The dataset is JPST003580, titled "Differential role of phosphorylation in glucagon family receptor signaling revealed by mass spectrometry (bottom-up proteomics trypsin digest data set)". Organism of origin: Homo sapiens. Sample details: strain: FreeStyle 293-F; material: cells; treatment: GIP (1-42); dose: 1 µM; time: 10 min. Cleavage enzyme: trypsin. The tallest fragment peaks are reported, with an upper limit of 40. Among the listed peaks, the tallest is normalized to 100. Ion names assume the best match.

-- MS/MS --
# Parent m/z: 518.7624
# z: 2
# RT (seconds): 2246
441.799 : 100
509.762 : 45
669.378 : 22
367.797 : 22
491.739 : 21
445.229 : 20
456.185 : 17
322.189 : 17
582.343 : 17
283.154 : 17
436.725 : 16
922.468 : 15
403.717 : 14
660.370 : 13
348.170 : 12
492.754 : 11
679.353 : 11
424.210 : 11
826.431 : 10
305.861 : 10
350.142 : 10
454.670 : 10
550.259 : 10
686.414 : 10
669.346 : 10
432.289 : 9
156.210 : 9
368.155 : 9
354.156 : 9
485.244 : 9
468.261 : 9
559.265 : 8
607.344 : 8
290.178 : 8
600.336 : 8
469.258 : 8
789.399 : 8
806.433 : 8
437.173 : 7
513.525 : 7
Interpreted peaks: {"parent-18^2": 509.76, "y5": 669.38, "y2": 322.19, "y4": 582.34, "y6^2": 403.72, "b3-18": 350.14, "b5-18": 550.26, "b3": 368.16, "y3": 469.26, "y6-17": 789.40, "y6": 806.43}
Possible identities:
- ETHSLFFR (99%)
Elemental formula: C48H69N13O13 | Monoisotopic mass: 1035.5138 Da | Explained intensity: 28% | Source protein: Dolichyl-diphosphooligosaccharide--protein glycosyltransferase 48 kDa subunit (DDOST, P39656) | Organism: Homo sapiens | Neutral mass: 1035.510 Da | Residues the ladder does not order: E1-T2, F7-R8